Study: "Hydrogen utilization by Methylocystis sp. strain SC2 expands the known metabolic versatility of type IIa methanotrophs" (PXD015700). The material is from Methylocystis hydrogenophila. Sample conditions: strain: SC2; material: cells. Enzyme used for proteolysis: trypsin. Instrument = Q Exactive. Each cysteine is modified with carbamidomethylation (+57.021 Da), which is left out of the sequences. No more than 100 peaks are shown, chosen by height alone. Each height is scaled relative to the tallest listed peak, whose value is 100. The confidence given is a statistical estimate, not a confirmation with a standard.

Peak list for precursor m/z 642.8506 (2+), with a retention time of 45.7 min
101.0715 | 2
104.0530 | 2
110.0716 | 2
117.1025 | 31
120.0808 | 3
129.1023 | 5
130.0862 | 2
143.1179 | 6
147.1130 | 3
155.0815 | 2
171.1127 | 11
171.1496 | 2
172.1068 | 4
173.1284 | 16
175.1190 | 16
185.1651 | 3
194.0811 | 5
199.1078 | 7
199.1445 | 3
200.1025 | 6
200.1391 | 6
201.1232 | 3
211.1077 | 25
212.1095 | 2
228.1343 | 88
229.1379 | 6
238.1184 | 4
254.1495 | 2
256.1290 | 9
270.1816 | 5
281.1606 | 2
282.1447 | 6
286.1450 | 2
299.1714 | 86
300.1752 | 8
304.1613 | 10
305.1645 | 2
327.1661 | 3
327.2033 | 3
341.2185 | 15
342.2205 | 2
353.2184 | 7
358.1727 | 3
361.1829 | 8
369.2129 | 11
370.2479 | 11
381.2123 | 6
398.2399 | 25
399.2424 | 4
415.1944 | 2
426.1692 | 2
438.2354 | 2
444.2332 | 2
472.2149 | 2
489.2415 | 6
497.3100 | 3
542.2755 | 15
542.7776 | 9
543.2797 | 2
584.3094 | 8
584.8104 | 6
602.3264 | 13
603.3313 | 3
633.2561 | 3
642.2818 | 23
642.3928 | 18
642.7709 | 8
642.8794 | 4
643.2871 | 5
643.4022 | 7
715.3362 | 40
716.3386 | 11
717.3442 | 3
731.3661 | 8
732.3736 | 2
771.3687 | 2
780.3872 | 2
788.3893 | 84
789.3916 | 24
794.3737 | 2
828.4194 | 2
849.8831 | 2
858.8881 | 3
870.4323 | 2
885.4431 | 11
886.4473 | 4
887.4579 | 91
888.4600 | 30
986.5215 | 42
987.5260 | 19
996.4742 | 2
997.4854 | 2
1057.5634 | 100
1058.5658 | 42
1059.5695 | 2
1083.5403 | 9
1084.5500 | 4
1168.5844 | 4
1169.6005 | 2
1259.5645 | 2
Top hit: VQAVVGELQGER
Posterior probability: 99%
Runners-up: none
Modifications: none; Elemental formula: C54H93N17O19; Calculated mass: 1283.6834 Da; Source protein: Transcription termination/antitermination protein NusA (nusA, A0ABX6EI30); Measured neutral mass: 1283.687 Da; Order not fixed by the main ion series: V1-Q2
Peak identities: y1+ 175.1190 | y2+ 304.1613 | y3+ 361.1829 | y4+ 489.2415 | y5+ 602.3264 | y6+ 731.3661 | y7+ 788.3893 | y8+ 887.4579 | y8++ 444.2332 | y9+ 986.5215 | y10+ 1057.5634 | b2+ 228.1343 | b3+ 299.1714 | b4+ 398.2399 | b5+ 497.3100 | y4-NH3+ 472.2149 | y5-H2O+ 584.3094 | y7-NH3+ 771.3687 | y8-NH3+ 870.4323 | b2-NH3+ 211.1077 | b3-H2O+ 281.1606 | b3-NH3+ 282.1447 | b4-NH3+ 381.2123 | a2+ 200.1391 | a4+ 370.2479 | AV-CO internal 143.1179 | AV internal 171.1127 | VV-CO internal 171.1496 | QA-CO internal 172.1068 | VV internal 199.1445 | QA internal 200.1025 | AVV internal 270.1816 | AVVG internal 327.2033 | immonium Q 101.0715 | b2-NH3+ 13C 212.1095 | b2+ 13C 229.1379 | b3+ 13C 300.1752 | y2+ 13C 305.1645 | b4+ 13C 399.2424 | y5+ 13C 603.3313 | y6+ 13C 732.3736 | y7+ 13C 789.3916 | y8+ 13C 888.4600 | y9+ 13C 987.5260 | y10+ 13C 1058.5658 | y10+ 13C2 1059.5695